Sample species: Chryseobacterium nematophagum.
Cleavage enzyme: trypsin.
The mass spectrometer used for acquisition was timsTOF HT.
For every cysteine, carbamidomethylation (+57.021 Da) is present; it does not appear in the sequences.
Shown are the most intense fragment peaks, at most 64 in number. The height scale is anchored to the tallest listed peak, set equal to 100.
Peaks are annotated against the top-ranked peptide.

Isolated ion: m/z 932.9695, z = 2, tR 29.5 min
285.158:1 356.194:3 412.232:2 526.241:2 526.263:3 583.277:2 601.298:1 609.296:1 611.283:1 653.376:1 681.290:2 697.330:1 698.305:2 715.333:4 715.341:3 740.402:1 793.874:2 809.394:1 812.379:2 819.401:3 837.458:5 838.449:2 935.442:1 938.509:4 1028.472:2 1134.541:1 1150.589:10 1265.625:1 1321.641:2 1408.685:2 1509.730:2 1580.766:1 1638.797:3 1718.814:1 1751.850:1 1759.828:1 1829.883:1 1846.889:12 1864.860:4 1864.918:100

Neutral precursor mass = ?
Result 1863.924 Da; calc: (m/z − 1.00728) × 2.

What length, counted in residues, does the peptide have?
A total of 20 residues.

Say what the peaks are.
- b3, 285.158
- b4, 356.194
- y4, 412.232
- b6-H2O, 526.263
- b7-H2O, 583.277
- b7, 601.298
- y7, 653.376
- b8-H2O, 697.330
- b8-NH3, 698.305
- b8, 715.341
- y8, 740.402
- y18(2+), 819.401
- y9, 837.458
- y10, 938.509
- b11, 1028.472
- y12, 1150.589
- y14, 1321.641
- y15, 1408.685
- y16, 1509.730
- y17, 1580.766
- b19, 1718.814
- precursor, 1864.918

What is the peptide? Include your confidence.
NLGATSGNPDTPSAGIHGAK, high, 99%

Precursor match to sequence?
From the calculated m/z, 932.9610, an error of +9.1 ppm follows.